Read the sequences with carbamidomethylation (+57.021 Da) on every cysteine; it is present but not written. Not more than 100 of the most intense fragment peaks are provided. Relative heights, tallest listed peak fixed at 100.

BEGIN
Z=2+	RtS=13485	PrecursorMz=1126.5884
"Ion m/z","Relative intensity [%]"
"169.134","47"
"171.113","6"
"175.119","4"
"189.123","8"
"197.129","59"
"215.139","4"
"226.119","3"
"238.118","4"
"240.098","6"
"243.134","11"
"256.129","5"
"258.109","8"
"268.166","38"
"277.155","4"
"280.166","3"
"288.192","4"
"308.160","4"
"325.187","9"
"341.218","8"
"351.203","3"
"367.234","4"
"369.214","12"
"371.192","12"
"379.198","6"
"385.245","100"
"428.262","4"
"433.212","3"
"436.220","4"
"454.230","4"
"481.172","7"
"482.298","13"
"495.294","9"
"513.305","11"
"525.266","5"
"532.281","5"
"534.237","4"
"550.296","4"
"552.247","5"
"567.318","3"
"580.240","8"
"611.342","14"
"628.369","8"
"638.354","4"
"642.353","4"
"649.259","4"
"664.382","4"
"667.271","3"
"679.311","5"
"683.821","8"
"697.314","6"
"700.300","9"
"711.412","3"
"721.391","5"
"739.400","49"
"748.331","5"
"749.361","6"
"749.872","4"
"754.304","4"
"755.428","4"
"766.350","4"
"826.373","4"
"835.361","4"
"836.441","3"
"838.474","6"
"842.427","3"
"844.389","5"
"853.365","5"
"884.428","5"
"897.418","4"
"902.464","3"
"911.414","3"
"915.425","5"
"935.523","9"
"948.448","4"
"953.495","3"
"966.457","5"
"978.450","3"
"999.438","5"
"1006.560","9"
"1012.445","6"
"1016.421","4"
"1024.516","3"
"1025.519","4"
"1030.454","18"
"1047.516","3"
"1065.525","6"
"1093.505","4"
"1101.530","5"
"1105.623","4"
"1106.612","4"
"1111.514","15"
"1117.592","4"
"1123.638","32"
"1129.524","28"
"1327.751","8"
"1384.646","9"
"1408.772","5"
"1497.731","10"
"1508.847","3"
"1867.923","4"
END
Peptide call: YLSSVM(ox)FADVPTGIIEQPVAV, 90%
Modifications: oxidation on M6
Calculated monoisotopic mass: 2251.1446 Da
Mass error: +7.8 ppm
Matched intensity: 51%
Residues whose order the peaks leave open: Y1-L2, S3-M6, P11-G13, A20-V21
What each peak is: 171.113 [y(2)-H2O+]; 189.123 [y(2)+]; 238.118 [internal-PTG-H2O]; 256.129 [internal-PTG]; 268.166 [internal-PVA]; 277.155 [b(2)+]; 288.192 [y(3)+]; 325.187 [internal-QPV]; 367.234 [y(4)-H2O+]; 369.214 [internal-PTGI]; 371.192 [internal-IEQ]; 385.245 [y(4)+]; 433.212 [b(4)-H2O+]; 454.230 [internal-EQPV]; 481.172 [internal-M(ox)FAD]; 482.298 [internal-PTGII]; 513.305 [y(5)+]; 532.281 [b(5)-H2O+]; 611.342 [internal-PTGIIE]; 642.353 [y(6)+]; 679.311 [b(6)-H2O+]; 697.314 [b(6)+]; 755.428 [y(7)+]; 826.373 [b(7)-H2O+]; 844.389 [b(7)+]; 897.418 [b(8)-H2O+]; 915.425 [b(8)+]; 966.457 [b(9)-CH4SO+]; 1012.445 [b(9)-H2O+]; 1030.454 [b(9)+]; 1065.525 [b(10)-CH4SO+]; 1101.530 [a(10)+]; 1105.623 [y(11)-H2O+]; 1106.612 [y(11)-NH3+]; 1111.514 [b(10)-H2O+]; 1123.638 [y(11)+]; 1129.524 [b(10)+]; 1384.646 [b(13)+]; 1408.772 [y(14)+]; 1497.731 [b(14)+]; 1867.923 [b(17)+]

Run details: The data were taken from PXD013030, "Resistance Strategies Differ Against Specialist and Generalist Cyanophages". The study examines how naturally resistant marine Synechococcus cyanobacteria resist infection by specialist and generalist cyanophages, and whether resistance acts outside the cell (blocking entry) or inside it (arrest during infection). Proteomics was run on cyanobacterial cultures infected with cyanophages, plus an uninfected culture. Recorded for this sample: organism: Synechococcus; treatment: cyanophage infection. Protein digestion was performed with trypsin. Instrument = Q Exactive; fragmentation = HCD.